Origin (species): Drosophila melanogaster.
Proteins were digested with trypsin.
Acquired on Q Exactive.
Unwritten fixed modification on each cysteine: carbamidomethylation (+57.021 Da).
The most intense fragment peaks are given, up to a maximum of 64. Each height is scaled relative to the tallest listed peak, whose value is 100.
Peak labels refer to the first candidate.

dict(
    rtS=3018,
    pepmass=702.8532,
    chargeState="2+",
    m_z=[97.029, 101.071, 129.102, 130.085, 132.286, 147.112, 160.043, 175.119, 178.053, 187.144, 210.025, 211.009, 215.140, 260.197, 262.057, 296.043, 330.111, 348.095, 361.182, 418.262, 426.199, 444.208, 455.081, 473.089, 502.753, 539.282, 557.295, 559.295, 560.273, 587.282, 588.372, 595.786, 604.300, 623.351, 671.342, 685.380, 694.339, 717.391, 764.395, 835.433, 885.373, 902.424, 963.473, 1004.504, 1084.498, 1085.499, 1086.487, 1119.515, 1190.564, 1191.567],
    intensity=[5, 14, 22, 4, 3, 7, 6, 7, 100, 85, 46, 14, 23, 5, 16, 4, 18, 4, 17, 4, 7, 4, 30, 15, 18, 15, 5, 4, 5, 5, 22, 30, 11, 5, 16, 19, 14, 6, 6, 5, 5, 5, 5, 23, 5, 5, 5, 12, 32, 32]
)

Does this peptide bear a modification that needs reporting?
No, none to report.

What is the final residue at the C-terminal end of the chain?
Arginine (R).

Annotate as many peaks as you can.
{"175.119": "y1 +R", "361.182": "y3 +GE", "604.300": "y5 +KD", "717.391": "y6 +I", "1004.504": "y9 +GTE", "502.753": "y9(2+)", "1119.515": "y10 +D", "560.273": "y10(2+)", "1190.564": "y11 +A", "595.786": "y11(2+)", "215.140": "b2 +TI", "587.282": "y5-NH3", "187.144": "a2", "694.339": "p-NH3(2+)", "1191.567": "y11 isotope"}

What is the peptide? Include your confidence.
TIADGTEIKDGER (near certain, 99%)